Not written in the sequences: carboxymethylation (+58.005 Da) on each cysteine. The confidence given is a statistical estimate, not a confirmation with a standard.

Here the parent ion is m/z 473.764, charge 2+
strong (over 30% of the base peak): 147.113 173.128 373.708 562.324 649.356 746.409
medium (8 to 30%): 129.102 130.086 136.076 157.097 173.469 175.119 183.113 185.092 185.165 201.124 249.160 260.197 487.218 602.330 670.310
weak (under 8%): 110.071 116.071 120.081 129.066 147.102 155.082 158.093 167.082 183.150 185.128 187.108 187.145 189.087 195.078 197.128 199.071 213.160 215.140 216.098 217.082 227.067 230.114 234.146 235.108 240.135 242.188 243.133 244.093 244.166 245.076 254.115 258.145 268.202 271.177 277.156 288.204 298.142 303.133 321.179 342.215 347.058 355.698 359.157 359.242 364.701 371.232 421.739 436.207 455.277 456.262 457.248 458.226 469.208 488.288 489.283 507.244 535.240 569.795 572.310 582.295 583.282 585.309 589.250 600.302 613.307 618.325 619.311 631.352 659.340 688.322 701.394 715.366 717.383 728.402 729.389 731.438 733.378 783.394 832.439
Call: SLPSSSQLK
Posterior probability: 95%
Modifications: none
Elemental formula: C40H71N11O15
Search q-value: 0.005
Order taken from the database: S1-L2, S5-Q7
Peak labels: 129.102 -> y1-H2O+, 130.086 -> y1-NH3+, 147.113 -> y1+, 157.097 -> internal PS-CO, 167.082 -> internal PS-H2O, 173.128 -> a2+, 183.113 -> b2-H2O+, 185.092 -> internal PS, 201.124 -> b2+, 216.098 -> internal SQ, 242.188 -> y2-H2O+, 260.197 -> y2+, 303.133 -> internal SSQ, 359.157 -> internal PSSS, 364.701 -> y7-H2O++, 371.232 -> y3-NH3+, 373.708 -> y7++, 421.739 -> y8-NH3++, 487.218 -> internal PSSSQ, 562.324 -> y5+, 600.302 -> internal PSSSQL, 631.352 -> y6-H2O+, 649.356 -> y6+, 670.310 -> b7-NH3+, 728.402 -> y7-H2O+, 729.389 -> y7-NH3+, 746.409 -> y7+, 783.394 -> b8-NH3+

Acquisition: The specimen is from Homo sapiens. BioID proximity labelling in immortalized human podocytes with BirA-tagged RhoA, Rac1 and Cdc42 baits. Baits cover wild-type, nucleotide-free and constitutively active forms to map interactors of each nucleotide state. The digesting enzyme was trypsin. Note that the instrument was Orbitrap Fusion.